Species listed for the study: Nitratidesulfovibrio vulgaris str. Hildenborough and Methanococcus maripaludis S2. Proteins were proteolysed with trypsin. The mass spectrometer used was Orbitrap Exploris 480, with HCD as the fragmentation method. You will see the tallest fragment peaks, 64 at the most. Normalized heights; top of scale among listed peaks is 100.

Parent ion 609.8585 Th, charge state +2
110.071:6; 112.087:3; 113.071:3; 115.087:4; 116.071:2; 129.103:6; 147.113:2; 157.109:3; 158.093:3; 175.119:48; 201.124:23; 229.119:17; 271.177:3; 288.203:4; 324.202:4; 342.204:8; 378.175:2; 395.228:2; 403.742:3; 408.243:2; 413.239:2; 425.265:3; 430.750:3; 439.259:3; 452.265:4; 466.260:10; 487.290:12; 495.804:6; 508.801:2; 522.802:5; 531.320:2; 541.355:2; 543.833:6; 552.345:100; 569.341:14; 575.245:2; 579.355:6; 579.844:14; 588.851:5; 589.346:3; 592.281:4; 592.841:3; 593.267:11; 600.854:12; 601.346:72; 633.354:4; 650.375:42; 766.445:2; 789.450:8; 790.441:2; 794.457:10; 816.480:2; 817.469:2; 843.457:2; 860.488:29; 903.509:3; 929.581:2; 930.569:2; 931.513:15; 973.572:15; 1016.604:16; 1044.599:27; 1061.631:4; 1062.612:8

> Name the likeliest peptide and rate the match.
DIIARPQHLR
Confidence: high
Alternative assignments: -

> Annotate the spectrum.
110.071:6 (immonium H); 112.087:3 (immonium R-NH3); 113.071:3 (n/a); 115.087:4 (n/a); 116.071:2 (n/a); 129.103:6 (n/a); 147.113:2 (n/a); 157.109:3 (y1-H2O); 158.093:3 (y1-NH3); 175.119:48 (y1); 201.124:23 (a2); 229.119:17 (b2); 271.177:3 (y2-NH3); 288.203:4 (y2); 324.202:4 (n/a); 342.204:8 (b3); 378.175:2 (n/a); 395.228:2 (b4-H2O); 403.742:3 (y6 2+); 408.243:2 (n/a); 413.239:2 (b4); 425.265:3 (y3); 430.750:3 (y7-NH3 2+); 439.259:3 (y7 2+); 452.265:4 (n/a); 466.260:10 (b8 2+); 487.290:12 (y8-NH3 2+); 495.804:6 (y8 2+); 508.801:2 (n/a); 522.802:5 (b9 2+); 531.320:2 (n/a); 541.355:2 (n/a); 543.833:6 (y9-NH3 2+); 552.345:100 (y9 2+); 569.341:14 (b5); 575.245:2 (n/a); 579.355:6 (n/a); 579.844:14 (n/a); 588.851:5 (n/a); 589.346:3 (n/a); 592.281:4 (n/a); 592.841:3 (n/a); 593.267:11 (n/a); 600.854:12 (precursor-H2O 2+); 601.346:72 (precursor-NH3 2+); 633.354:4 (y5-NH3); 650.375:42 (y5); 766.445:2 (n/a); 789.450:8 (y6-NH3); 790.441:2 (n/a); 794.457:10 (b7); 816.480:2 (n/a); 817.469:2 (n/a); 843.457:2 (n/a); 860.488:29 (y7-NH3); 903.509:3 (n/a); 929.581:2 (n/a); 930.569:2 (n/a); 931.513:15 (b8); 973.572:15 (y8-NH3); 1016.604:16 (a9); 1044.599:27 (b9); 1061.631:4 (n/a); 1062.612:8 (n/a)

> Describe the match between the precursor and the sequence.
theoretical_mz=609.8569; error=+2.6 ppm.

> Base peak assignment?
At m/z 552.345 the ion is y9 2+, which denotes the last 9 residues (IIARPQHLR), charge 2+.

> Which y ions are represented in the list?
y1, y2, y3, y5, y6, y7, y8 and y9.